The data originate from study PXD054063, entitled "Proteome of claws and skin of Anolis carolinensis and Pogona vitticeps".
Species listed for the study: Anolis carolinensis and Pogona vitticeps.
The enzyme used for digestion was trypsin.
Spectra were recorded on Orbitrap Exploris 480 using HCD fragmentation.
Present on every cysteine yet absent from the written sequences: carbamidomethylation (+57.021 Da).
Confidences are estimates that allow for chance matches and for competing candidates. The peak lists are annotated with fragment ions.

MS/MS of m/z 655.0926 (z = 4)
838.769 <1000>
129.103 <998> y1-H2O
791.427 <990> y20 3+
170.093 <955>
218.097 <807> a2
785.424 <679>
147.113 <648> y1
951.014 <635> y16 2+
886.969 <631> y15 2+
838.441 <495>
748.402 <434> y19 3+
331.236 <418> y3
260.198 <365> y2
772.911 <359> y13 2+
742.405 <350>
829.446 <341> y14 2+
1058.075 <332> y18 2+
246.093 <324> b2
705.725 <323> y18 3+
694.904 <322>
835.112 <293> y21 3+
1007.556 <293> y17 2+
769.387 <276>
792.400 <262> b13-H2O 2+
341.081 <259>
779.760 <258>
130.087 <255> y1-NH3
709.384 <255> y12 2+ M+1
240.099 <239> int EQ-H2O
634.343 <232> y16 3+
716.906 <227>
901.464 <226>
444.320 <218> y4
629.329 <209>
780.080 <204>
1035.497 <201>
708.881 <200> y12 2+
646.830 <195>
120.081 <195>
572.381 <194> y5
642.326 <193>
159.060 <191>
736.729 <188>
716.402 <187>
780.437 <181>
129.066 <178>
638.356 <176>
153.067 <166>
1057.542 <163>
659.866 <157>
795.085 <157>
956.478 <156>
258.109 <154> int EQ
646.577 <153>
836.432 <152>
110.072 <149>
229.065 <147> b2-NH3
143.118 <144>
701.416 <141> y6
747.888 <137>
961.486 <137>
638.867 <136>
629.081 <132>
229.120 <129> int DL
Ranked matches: {"NMEQTIKDLQMRLDEAEQIALK": 0.50, "NMEQTIKDLQMRLDEAEQLALK": 0.50}
Mass alone cannot separate the I and L versions.